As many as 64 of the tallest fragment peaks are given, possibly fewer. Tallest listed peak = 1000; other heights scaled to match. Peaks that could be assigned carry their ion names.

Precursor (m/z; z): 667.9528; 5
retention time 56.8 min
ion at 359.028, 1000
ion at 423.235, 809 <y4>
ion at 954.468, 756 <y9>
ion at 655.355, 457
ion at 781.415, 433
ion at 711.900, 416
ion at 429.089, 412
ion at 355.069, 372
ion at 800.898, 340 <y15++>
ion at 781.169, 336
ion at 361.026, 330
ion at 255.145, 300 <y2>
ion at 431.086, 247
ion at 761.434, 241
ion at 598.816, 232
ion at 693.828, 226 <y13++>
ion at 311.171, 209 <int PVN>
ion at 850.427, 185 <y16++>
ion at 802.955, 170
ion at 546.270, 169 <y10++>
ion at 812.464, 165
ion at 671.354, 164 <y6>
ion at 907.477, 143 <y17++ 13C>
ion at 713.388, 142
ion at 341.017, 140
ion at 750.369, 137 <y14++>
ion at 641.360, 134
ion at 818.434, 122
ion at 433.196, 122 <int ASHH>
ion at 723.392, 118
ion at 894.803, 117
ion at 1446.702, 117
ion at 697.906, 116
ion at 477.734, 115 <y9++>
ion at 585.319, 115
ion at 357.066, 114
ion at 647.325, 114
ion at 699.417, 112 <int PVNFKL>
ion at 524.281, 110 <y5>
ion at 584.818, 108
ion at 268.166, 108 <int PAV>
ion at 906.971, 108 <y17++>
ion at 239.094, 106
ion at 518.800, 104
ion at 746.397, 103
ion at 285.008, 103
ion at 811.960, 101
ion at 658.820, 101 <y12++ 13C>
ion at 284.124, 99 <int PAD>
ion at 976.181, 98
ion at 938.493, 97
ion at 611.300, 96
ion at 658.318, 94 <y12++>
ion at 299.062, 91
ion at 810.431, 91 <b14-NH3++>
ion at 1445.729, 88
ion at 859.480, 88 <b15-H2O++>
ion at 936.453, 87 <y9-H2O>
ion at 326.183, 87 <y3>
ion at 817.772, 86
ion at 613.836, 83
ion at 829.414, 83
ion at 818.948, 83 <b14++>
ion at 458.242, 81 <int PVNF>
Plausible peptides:
1. VDPVNFKLLSHC[Carbamidomethyl]LLVTLASHHPADFTPAVH (prob. 90%)
Mods: carbamidomethylation on C12
Mass error: -0.3 ppm
Share of listed intensity explained: 40%
Backbone bonds with an ion: 13 of 29
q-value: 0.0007
Termini: one end was not made by the enzyme
Order taken from the database: V1-L13, S19-H20, P22-D24, V29-H30

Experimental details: The sample: material: lung. The peptides result from digestion with trypsin. MS2 fragmentation method: HCD.